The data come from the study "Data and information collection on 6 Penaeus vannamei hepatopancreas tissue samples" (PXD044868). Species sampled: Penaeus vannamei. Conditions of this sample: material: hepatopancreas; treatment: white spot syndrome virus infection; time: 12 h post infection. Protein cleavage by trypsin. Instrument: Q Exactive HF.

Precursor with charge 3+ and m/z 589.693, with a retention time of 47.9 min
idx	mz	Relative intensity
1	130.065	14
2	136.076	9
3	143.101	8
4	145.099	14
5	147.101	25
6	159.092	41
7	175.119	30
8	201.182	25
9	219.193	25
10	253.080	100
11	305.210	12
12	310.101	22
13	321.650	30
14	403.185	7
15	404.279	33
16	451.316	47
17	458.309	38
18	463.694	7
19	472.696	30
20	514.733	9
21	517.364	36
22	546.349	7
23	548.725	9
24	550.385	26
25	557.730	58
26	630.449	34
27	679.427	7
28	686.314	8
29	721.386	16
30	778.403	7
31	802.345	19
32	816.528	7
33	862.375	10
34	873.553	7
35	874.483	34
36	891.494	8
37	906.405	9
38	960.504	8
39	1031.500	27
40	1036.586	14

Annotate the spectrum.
[(451.316, "y1 +K(itraq8)"), (550.385, "y2 +V"), (679.427, "y3 +E"), (404.279, "b1 +(itraq8)-V"), (517.364, "b2 +L"), (630.449, "b3 +L"), (816.528, "b4 +W"), (873.553, "b5 +G"), (159.092, "imm. W"), (305.210, "intact tag")]

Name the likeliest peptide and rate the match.
* (itraq8)-VLLWGNTEVK(itraq8) (firm)